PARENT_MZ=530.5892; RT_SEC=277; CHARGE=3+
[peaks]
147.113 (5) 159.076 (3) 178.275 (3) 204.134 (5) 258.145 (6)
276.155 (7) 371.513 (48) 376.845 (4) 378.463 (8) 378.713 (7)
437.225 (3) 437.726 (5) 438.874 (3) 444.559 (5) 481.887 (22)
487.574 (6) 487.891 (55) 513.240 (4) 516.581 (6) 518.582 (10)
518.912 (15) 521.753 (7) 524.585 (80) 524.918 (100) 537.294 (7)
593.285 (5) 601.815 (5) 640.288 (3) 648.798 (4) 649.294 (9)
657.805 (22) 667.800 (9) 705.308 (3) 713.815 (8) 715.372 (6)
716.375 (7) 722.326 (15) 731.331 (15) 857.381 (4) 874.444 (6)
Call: EEEERRRAEEEK (90%)
PTMs: none; Formula: C62H104N22O27; Intensity explained: 52%; Bonds covered: 7 of 11
Fragment annotation: {"147.113": "y1", "258.145": "y2-H2O", "276.155": "y2", "444.559": "y10+++", "487.574": "y11+++", "524.585": "prec-H2O+++", "524.918": "prec-NH3+++", "537.294": "y8++", "593.285": "b9++", "601.815": "y9++", "648.798": "b10-H2O++", "649.294": "b10-NH3++", "657.805": "b10++", "713.815": "b11-NH3++", "722.326": "b11++"}

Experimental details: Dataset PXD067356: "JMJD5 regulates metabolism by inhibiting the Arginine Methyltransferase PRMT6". The study covers Homo sapiens and Mus musculus. The sample: genotype: JMJD5 catalytically dead mutant. Peptides were produced with trypsin as the protease. Fragmentation: HCD; instrument: Orbitrap Fusion Lumos.